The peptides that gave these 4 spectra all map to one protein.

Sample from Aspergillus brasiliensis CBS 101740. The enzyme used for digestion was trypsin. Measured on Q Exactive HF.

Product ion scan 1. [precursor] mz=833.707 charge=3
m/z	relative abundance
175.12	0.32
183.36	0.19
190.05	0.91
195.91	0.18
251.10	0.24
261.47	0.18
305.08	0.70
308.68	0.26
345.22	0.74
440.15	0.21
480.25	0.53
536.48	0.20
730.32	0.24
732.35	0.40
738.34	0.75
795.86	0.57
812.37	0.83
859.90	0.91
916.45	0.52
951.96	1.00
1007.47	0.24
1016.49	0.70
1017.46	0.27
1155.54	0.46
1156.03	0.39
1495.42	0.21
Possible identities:
- [Acetyl]-M[Oxidation]DYEALKDQWSDVEDRDGIR (0.99)
Peaks accounted for: {"175.12": "y1", "345.22": "y3", "308.68": "y5^2", "480.25": "y8^2", "738.34": "y12^2", "795.86": "y13^2", "859.90": "y14^2", "916.45": "y15^2", "951.96": "y16^2", "1016.49": "y17^2", "732.35": "y18^3", "1155.54": "y19^2", "190.05": "b1", "305.08": "b2", "1007.47": "y17-18^2", "440.15": "a3", "812.37": "precursor-64^3"}

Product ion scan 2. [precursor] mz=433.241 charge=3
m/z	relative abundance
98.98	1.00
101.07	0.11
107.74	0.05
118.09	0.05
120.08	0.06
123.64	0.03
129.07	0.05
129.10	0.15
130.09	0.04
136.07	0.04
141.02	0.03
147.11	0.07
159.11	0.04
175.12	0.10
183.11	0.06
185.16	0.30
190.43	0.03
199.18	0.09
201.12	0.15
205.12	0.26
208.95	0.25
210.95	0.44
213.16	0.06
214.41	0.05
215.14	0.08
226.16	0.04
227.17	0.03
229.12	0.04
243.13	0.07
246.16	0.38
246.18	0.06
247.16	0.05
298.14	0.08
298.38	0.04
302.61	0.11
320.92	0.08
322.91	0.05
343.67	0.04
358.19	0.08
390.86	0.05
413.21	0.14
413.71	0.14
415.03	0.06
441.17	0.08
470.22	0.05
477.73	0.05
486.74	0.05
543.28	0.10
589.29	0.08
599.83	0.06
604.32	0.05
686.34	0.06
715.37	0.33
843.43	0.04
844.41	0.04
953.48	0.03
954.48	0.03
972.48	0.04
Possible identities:
- VLLEQPKEDAR (0.99)
Peaks accounted for: {"175.12": "y1", "246.16": "y2", "715.37": "y6", "358.19": "y6^2", "843.43": "y7", "486.74": "y8^2", "543.28": "y9^2", "599.83": "y10^2", "213.16": "b2", "413.21": "y7-18^2", "413.71": "y7-17^2", "477.73": "y8-18^2", "185.16": "a2", "470.22": "int. PKED", "101.07": "imm Q"}

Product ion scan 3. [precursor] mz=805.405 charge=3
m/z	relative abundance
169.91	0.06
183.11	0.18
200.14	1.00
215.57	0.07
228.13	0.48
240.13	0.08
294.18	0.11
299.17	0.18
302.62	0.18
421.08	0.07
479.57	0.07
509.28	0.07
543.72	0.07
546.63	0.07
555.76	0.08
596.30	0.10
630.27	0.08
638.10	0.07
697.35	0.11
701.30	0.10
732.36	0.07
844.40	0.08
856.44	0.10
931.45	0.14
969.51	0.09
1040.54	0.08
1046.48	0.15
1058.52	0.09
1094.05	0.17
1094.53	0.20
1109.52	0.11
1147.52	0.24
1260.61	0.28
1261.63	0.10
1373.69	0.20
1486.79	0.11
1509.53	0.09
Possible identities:
- NLANYTGGHILLTDSFTSSQFK (0.99)
Peaks accounted for: {"294.18": "y2", "509.28": "y4", "596.30": "y5", "697.35": "y6", "931.45": "y8", "1046.48": "y9", "1147.52": "y10", "1260.61": "y11", "1373.69": "y12", "1486.79": "y13", "1058.52": "y19^2", "1094.05": "y20^2", "228.13": "b2", "299.17": "b3", "200.14": "a2"}

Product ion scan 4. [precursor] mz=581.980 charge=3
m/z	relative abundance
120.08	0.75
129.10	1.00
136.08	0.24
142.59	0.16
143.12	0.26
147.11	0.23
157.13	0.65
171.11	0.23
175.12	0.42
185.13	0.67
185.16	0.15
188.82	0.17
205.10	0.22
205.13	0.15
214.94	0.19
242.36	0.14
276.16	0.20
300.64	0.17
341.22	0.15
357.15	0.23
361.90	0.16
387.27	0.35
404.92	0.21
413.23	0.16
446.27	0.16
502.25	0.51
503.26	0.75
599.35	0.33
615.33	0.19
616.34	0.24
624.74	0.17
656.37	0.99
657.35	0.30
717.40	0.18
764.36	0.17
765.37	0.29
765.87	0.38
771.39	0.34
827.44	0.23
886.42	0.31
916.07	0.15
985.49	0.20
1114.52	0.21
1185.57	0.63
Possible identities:
- IAVFKAEVDDGPDVLR (0.99)
Peaks accounted for: {"175.12": "y1", "387.27": "y3", "599.35": "y5", "656.37": "y6", "771.39": "y7", "886.42": "y8", "985.49": "y9", "1114.52": "y10", "1185.57": "y11", "185.13": "b2", "157.13": "a2", "143.12": "int. AV-28", "171.11": "int. AV", "120.08": "imm F"}

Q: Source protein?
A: Protein transport protein SEC23 (ASPBRDRAFT_118387, A0A1L9UTT4).

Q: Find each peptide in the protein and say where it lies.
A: MDYEALKDQWSDVEDRDGIR (1-20), NLANYTGGHILLTDSFTSSQFK (363-384), IAVFKAEVDDGPDVLR (531-546), VLLEQPKEDAR (686-696).

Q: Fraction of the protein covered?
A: Covered: 69 of 761 residues = 9%.